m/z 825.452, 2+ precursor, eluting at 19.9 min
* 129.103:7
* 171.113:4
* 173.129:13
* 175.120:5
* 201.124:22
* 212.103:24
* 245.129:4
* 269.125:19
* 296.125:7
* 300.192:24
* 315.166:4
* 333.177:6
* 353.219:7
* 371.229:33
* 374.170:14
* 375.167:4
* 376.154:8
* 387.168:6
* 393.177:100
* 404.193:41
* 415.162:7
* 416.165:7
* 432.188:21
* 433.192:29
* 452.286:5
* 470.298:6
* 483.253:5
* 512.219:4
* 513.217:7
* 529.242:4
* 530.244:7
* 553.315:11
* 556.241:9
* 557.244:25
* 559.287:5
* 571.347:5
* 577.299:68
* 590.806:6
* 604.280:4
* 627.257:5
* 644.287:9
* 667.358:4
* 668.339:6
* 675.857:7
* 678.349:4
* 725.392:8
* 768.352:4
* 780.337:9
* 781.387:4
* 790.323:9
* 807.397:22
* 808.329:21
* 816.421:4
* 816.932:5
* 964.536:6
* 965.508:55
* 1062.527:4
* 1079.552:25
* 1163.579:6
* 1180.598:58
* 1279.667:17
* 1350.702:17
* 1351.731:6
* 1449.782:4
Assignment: SIVAVTNPTVN[Deamidated]SYKR, firm
Modifications: deamidation on N11 | Formula: C72H120N20O24 | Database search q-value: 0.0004 | Source protein: Glutamine synthetase (glnA, O59648) | Position in protein: 287-301 | Organism: Methanococcus maripaludis
Ion assignments: 173.129 a2 | 175.120 y1 | 201.124 b2 | 300.192 b3 | 315.166 int. VTN | 353.219 b4-18 | 371.229 b4 | 452.286 b5-18 | 470.298 b5 | 483.253 y8^2 | 553.315 y4 | 571.347 b6 | 590.806 y10^2 | 668.339 y5 | 675.857 y12^2 | 725.392 y13^2 | 816.932 precursor-17^2 | 965.508 y8 | 1062.527 y9-17 | 1079.552 y9 | 1163.579 y10-17 | 1180.598 y10 | 1279.667 y11 | 1350.702 y12 | 1449.782 y13

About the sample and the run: Organisms in this study: Nitratidesulfovibrio vulgaris str. Hildenborough and Methanococcus maripaludis S2. Sample details: treatment: monoculture; material: whole cells; medium: CCMA medium, anaerobic, 37 °C; time: stationary phase. Protein cleavage by trypsin. The instrument was Orbitrap Exploris 480, and the fragmentation method was HCD.